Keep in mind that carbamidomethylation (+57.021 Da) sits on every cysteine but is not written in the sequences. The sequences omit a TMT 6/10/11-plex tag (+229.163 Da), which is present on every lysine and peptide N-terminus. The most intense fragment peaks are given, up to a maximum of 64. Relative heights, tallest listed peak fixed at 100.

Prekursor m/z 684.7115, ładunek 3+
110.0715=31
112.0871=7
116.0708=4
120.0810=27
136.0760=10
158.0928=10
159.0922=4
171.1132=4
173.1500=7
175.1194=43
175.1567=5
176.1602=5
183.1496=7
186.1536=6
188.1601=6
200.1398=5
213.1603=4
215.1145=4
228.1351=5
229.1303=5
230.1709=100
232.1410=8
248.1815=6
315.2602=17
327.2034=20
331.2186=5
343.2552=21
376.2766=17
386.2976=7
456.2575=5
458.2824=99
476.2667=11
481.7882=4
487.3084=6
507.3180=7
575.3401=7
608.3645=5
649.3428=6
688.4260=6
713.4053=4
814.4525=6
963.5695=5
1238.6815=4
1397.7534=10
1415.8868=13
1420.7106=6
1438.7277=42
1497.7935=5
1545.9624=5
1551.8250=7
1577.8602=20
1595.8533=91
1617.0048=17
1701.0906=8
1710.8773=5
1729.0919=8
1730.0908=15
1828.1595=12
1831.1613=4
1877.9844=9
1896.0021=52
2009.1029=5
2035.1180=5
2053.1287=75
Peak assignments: whole tag 230.1709, b(2) 458.2824, y(1) 175.1194, imm F 120.0810, b(1) 343.2552, a(1) 315.2602, y(4) 476.2667, y(1)-NH3 158.0928, y(2) 232.1410, imm R-NH3 112.0871, b(6) 814.4525, y(11) 1497.7935, b(5) 713.4053, y(6) 2+ 481.7882, y(2)-NH3 215.1145, y(8) 1238.6815
Proposed peptides: {"LDPTGTFEKEMIGR": "99%"}
PTMs: only the fixed ones; Chemical formula: C85[13C]8H152N20[15N]2O27S; Calculated monoisotopic mass: 2051.1127 Da; Mass error: -0.0 ppm; Intensity explained: 38%; Source protein: 2,4-dienoyl-CoA reductase [(3E)-enoyl-CoA-producing], mitochondrial (DECR1, Q16698); Organism: Homo sapiens; Residues the ladder does not order: T4-G5, F7-E8, K9-E10, M11-I12

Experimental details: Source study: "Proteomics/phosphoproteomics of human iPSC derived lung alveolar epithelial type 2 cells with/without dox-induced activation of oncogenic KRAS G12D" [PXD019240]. Sample from Homo sapiens. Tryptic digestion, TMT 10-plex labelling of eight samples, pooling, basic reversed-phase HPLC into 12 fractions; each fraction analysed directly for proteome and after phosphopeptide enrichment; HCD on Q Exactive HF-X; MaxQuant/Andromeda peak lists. Recorded for this sample: strain: iPSC line with NKX2-1 GFP and SFTPC tdTomato reporters; material: iPSC-derived alveolar epithelial type 2 cells; genotype: doxycycline-inducible KRAS G12D in AAVS1; extract: whole proteome; tmt mix: doxycycline vs vehicle. Protease for the digest: trypsin. Source instrument: Q Exactive HF-X. These are deconvoluted peaks, so an ion of higher charge, the precursor included, can appear at its 1+ m/z.